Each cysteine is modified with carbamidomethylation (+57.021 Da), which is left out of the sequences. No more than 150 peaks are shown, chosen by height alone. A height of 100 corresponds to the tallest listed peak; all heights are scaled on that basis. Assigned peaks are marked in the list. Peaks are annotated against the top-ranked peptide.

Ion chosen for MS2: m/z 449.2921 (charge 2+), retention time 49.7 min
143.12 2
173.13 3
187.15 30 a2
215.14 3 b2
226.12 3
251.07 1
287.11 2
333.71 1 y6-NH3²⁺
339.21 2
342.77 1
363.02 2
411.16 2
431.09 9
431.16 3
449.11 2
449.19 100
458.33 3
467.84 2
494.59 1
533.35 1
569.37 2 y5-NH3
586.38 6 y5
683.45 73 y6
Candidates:
1. TIPVLQVK, 70%
2. anything else, 30%
Measured neutral mass: 896.570 Da

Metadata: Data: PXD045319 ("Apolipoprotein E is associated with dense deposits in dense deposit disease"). The sample originates from Homo sapiens. Sample conditions: material: laser-microdissected glomeruli (FFPE kidney biopsy); clinical group: C3 glomerulonephritis. Enzyme: trypsin.